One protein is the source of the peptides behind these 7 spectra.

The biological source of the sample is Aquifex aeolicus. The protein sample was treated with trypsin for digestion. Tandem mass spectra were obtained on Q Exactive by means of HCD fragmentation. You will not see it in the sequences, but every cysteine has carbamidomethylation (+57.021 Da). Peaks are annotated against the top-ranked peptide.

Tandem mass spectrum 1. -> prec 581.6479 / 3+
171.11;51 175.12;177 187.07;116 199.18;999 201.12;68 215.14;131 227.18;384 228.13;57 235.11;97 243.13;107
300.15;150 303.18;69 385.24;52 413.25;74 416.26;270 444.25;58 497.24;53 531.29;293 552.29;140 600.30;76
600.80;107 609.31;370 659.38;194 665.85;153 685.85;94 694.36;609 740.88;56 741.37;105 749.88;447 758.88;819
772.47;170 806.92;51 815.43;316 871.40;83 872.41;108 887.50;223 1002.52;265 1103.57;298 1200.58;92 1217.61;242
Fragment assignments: {"175.12": "y(1)+", "303.18": "y(2)+", "416.26": "y(3)+", "531.29": "y(4)+", "659.38": "y(5)+", "772.47": "y(6)+", "887.50": "y(7)+", "444.25": "y(7)++", "1002.52": "y(8)+", "1103.57": "y(9)+", "552.29": "y(9)++", "1217.61": "y(10)+", "609.31": "y(10)++", "665.85": "y(11)++", "694.36": "y(12)++", "758.88": "y(13)++", "815.43": "y(14)++", "227.18": "b(2)+", "1200.58": "y(10)-NH3+", "600.30": "y(10)-H2O++", "600.80": "y(10)-NH3++", "685.85": "y(12)-NH3++", "749.88": "y(13)-H2O++", "199.18": "a(2)+", "171.11": "internal GL", "187.07": "internal EG", "215.14": "internal LE-CO", "228.13": "internal LN", "243.13": "internal LE", "300.15": "internal LEG"}
Best match: ILEGLNTDDLKDLQR
Posterior probability: 99%

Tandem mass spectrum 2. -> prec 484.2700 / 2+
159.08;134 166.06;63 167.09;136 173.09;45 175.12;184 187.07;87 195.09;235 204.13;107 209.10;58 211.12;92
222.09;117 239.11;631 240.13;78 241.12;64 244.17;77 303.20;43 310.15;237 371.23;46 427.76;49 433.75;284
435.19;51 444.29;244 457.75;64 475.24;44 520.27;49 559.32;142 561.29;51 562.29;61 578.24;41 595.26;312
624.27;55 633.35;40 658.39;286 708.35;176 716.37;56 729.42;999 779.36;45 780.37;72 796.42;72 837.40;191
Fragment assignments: {"175.12": "y(1)+", "444.29": "y(4)+", "559.32": "y(5)+", "658.39": "y(6)+", "729.42": "y(7)+", "433.75": "y(8)++", "239.11": "b(2)+", "310.15": "b(3)+", "211.12": "a(2)+", "209.10": "internal HA"}
Best match: THAVDVAVR
Posterior probability: 99%

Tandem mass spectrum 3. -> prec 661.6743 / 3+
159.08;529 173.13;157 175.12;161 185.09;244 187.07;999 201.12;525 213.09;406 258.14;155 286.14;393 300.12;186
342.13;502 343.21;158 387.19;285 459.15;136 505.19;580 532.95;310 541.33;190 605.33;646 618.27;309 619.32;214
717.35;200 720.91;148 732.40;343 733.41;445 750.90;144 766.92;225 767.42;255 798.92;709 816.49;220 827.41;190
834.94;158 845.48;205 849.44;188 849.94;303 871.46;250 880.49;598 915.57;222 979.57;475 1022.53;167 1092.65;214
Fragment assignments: {"605.33": "y(5)+", "880.49": "y(7)+", "979.57": "y(8)+", "1092.65": "y(9)+", "798.92": "y(13)++", "849.44": "y(14)++", "187.07": "b(2)+", "286.14": "b(3)+", "387.19": "b(4)+", "541.33": "y(5)-CH4SO+", "766.92": "y(13)-CH4SO++", "159.08": "a(2)+", "258.14": "a(3)+", "173.13": "internal VT-CO", "185.09": "internal PD-CO", "201.12": "internal VT", "213.09": "internal PD", "342.13": "internal PDE", "505.19": "internal PDEY", "618.27": "internal PDEYI", "767.42": "y(13)-CH4SO++ iso1", "849.94": "y(14)++ iso1"}
Best match: GEVTPDEYIVFKPTLM(+15.99)K
Posterior probability: 99%

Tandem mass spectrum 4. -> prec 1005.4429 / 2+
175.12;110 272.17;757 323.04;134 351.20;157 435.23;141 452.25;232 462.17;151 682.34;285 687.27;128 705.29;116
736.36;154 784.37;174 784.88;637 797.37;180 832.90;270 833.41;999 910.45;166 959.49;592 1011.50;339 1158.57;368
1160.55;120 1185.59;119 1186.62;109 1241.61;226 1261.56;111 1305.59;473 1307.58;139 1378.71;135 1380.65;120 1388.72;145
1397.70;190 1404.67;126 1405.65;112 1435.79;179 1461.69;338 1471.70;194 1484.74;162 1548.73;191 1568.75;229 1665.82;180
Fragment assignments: {"351.20": "y(3)+", "452.25": "y(4)+", "682.34": "y(6)+", "797.37": "y(7)+", "910.45": "y(8)+", "1011.50": "y(9)+", "1158.57": "y(10)+", "1305.59": "y(11)+", "1404.67": "y(12)+", "1461.69": "y(13)+", "1548.73": "y(14)+", "462.17": "b(5)+", "705.29": "b(8)+", "1241.61": "y(11)-CH4SO+", "1397.70": "y(13)-CH4SO+", "687.27": "b(8)-H2O+"}
Best match: SDMGASGVM(+15.99)FTLDTETGFK
Posterior probability: 99%

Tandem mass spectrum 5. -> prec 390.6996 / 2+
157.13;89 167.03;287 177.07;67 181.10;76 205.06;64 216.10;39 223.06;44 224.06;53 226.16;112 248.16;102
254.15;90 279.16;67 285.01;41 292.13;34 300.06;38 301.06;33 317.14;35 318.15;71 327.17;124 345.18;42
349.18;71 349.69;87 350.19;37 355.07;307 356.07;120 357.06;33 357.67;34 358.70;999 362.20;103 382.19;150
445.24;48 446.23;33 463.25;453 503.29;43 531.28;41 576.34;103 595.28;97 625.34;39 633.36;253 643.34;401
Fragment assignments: {"248.16": "y(2)+", "362.20": "y(3)+", "463.25": "y(4)+", "576.34": "y(5)+", "633.36": "y(6)+", "205.06": "b(2)+", "318.15": "b(3)+", "345.18": "y(3)-NH3+", "445.24": "y(4)-H2O+", "446.23": "y(4)-NH3+", "254.15": "b(3)-CH4SO+", "177.07": "a(2)+", "358.70": "precursor-CH4SO++", "382.19": "precursor-NH3++", "317.14": "internal TNT"}
Best match: M(+15.99)GLTNTK
Posterior probability: 99%

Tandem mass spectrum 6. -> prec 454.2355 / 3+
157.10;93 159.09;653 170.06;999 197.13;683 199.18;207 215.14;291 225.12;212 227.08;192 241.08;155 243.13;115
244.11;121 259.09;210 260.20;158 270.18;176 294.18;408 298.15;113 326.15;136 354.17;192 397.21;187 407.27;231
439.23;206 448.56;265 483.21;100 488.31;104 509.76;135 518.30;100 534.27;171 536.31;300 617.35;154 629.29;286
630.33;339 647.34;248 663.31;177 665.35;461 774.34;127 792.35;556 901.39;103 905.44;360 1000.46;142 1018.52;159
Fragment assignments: {"397.21": "y(3)+", "534.27": "y(4)+", "663.31": "y(5)+", "792.35": "y(6)+", "905.44": "y(7)+", "1018.52": "y(8)+", "509.76": "y(8)++", "244.11": "b(2)+", "774.34": "y(6)-H2O+", "448.56": "precursor-NH3+++", "270.18": "internal GVL", "159.09": "immonium W"}
Best match: WGVLIEEHYSK
Posterior probability: 99%
Another precursor seems to contribute: VDREELEEVLK, 3+, precursor 453.58. Ions: y(2)+ 260.20, y(4)+ 488.31, y(5)+ 617.35, b(5)+ 629.29, b(8)+ 1000.46

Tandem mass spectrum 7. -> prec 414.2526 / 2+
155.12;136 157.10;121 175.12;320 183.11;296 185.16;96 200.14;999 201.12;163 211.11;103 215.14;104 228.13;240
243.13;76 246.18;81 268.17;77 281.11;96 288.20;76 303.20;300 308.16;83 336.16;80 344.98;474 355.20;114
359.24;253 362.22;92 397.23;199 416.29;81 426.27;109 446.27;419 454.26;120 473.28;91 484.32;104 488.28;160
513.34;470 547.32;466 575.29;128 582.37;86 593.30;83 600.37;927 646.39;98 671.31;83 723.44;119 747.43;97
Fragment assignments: {"246.18": "y(2)+", "303.20": "y(3)+", "416.29": "y(4)+", "513.34": "y(5)+", "600.37": "y(6)+", "228.13": "b(2)+", "582.37": "y(6)-H2O+", "211.11": "b(2)-NH3+", "200.14": "a(2)+", "268.17": "internal PLG", "355.20": "internal SPLG"}
Best match: NLSPLGVK
Posterior probability: 99%

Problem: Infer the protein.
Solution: Phosphoenolpyruvate synthase (ppsA, O67899).

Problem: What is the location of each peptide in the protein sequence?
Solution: NLSPLGVK (37-44), ILEGLNTDDLKDLQR (72-86), THAVDVAVR (121-129), SDMGASGVMFTLDTETGFK (200-218), GEVTPDEYIVFKPTLMK (236-252), WGVLIEEHYSK (304-314), MGLTNTK (694-700).

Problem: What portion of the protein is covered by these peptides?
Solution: 86 of 856 residues, which is 10%.